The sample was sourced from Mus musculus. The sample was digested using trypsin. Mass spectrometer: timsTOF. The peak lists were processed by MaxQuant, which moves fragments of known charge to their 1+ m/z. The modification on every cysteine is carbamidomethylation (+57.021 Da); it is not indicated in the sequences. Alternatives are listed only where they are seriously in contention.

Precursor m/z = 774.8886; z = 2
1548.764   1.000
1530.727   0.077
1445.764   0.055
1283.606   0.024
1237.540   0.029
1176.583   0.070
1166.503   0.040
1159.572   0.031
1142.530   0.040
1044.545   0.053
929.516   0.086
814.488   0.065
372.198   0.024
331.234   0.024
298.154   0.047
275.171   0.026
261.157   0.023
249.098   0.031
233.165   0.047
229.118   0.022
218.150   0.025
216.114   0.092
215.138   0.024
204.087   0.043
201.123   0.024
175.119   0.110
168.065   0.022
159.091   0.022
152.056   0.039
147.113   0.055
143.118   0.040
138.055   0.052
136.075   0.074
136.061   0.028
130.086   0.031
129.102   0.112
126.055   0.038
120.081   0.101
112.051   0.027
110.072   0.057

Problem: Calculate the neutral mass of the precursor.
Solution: The expression (m/z − 1.00728) × 2 evaluates to 1547.763 Da.

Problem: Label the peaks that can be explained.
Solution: F immonium at 120.08; y1 at 175.12; a2 at 233.17; b2 at 261.16; y6 at 814.49; y7 at 929.52; y8 at 1044.55; y9 at 1159.57; precursor at 1548.76

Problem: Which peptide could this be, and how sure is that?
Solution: FLEDDDRLEQIR
Confidence in the match: confident, 99%

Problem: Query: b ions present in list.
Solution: b2.

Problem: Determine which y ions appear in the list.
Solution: y1, y6, y7, y8 and y9.